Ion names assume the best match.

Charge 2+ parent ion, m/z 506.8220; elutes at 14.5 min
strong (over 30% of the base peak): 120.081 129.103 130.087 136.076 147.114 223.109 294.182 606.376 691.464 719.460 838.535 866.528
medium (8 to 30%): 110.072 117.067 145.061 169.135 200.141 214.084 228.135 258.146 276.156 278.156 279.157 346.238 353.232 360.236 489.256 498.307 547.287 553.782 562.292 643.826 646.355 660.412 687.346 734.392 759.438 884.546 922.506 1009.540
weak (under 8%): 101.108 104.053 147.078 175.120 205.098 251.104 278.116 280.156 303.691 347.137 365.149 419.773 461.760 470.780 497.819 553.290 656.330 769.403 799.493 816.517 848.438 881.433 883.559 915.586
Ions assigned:
* 147.114 = y1 +K
* 294.182 = y2 +F
* 660.412 = y6
* 816.517 = y7 +R
* 915.586 = y8 +V
* 353.232 = b3 +PVR
* 606.376 = b6 +PVG
* 303.691 = b6^2
* 719.460 = b7 +L
* 360.236 = b7^2
* 866.528 = b8 +F
* 129.103 = y1-18
* 130.087 = y1-17
* 799.493 = y7-17
* 169.135 = a2
* 691.464 = a7
* 838.535 = a8
* 497.819 = p-18^2
* 498.307 = p-17^2
* 101.108 = imm. K
* 120.081 = imm. F
First choice: PVRPVGLFK
Reliability: near certain, 99%
Alternatives: none in contention
Modified residues: none | Mass error: +6.4 ppm | Order taken from the database: P4-G6

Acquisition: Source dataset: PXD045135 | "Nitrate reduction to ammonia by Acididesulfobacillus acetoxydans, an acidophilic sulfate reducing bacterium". Material from Acididesulfobacillus acetoxydans was analysed. Enzyme: trypsin. MS instrument: Orbitrap Exploris 480 | fragmentation: HCD.